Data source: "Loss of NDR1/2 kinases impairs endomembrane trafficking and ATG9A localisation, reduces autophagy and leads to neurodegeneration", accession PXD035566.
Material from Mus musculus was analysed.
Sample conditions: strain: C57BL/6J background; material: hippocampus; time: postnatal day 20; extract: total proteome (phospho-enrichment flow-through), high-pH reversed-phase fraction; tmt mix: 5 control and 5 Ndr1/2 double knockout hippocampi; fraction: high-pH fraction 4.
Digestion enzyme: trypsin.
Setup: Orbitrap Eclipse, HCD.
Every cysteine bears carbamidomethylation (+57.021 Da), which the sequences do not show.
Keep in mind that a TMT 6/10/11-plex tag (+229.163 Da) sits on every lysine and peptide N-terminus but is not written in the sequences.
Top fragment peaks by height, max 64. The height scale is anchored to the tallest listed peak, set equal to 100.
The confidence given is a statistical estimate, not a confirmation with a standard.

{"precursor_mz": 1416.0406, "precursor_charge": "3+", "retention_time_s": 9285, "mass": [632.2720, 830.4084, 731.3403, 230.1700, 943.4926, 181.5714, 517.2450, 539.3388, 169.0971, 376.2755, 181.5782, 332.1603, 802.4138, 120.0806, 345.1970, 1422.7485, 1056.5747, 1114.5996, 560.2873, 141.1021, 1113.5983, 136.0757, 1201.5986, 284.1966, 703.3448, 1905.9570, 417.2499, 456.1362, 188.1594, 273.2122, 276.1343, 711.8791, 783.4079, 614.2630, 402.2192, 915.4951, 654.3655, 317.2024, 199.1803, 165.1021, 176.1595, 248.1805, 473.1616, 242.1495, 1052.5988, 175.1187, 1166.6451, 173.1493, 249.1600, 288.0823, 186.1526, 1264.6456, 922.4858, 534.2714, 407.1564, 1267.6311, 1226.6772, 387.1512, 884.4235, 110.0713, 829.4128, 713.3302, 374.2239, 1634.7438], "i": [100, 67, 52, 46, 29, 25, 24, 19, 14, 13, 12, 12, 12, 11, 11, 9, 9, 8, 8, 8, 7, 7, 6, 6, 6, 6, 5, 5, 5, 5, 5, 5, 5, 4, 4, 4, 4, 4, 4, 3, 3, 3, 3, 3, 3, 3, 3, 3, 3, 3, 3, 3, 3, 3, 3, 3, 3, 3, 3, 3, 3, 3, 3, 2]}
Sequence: DGDDVVIIGLFQGDGDPAYLQYQDAANNLREDYK
Certainty: 99%
PTMs: only the fixed ones
Share of listed intensity explained: 81%
From protein: Protein disulfide-isomerase A4 (Pdia4, P08003)
Location: 295-328
Taxon: Mus musculus
Observed mass: 4245.100 Da
Identified fragments: immonium F at 120.0806; immonium Y at 136.0757; PA-CO internal at 141.1021; PA internal at 169.0971; cleaved tag at 230.1700; LQ internal at 242.1495; FQ internal at 276.1343; IIG internal at 284.1966; GDD internal at 288.0823; a1 at 317.2024; PAY internal at 332.1603; b1 at 345.1970; a2 at 374.2239; y1 at 376.2755; GDDV internal at 387.1512; b2 at 402.2192; YQD internal at 407.1564; b3 at 517.2450; y2 at 539.3388; b4-H2O at 614.2630; b4 at 632.2720; y3 at 654.3655; a5 at 703.3448; y10²⁺ at 711.8791; b5-H2O at 713.3302; b5 at 731.3403; y4 at 783.4079; a6 at 802.4138; b6 at 830.4084; a7 at 915.4951; y5-NH3 at 922.4858; b7 at 943.4926; y6 at 1052.5988; b8 at 1056.5747; b9 at 1113.5983; b9+i at 1114.5996; y7 at 1166.6451; b10 at 1226.6772; y10 at 1422.7485